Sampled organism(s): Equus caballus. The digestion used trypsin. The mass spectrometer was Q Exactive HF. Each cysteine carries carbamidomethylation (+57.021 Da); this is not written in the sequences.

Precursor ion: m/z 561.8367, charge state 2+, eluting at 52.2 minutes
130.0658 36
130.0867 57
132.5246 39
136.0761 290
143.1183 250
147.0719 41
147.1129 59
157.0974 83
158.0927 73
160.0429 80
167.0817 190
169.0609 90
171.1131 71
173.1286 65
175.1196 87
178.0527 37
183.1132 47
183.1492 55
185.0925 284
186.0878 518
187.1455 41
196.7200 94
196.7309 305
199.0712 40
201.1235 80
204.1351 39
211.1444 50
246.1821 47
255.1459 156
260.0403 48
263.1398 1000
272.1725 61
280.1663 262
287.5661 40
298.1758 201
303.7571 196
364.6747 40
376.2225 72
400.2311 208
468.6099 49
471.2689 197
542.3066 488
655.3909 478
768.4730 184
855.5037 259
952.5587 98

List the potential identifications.
GLPSLLAAGAPR
Est. probability: 99%

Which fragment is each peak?
175.1196 y1 +R; 272.1725 y2 +P; 400.2311 y4 +GA; 471.2689 y5 +A; 542.3066 y6 +A; 655.3909 y7 +L; 768.4730 y8 +L; 855.5037 y9 +S; 952.5587 y10 +P; 171.1131 b2 +GL; 158.0927 y1-NH3; 255.1459 y2-NH3; 263.1398 y6-NH3^2; 143.1183 a2; 157.0974 PS-CO internal; 167.0817 PS-H2O internal; 173.1286 SL-CO internal; 183.1132 SL-H2O internal; 183.1492 LP-CO internal; 185.0925 PS internal; 201.1235 SL internal; 211.1444 LP internal; 280.1663 LPS-H2O internal; 298.1758 LPS internal

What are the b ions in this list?
b2.

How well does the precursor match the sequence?
The m/z calculates to 561.8351, so the error is +2.8 ppm.

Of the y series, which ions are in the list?
y1, y2, y4, y5, y6, y7, y8, y9 and y10.

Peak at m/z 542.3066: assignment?
The signal at m/z 542.3066 is annotated y6: the last 6 residues (AAGAPR), charge 1+.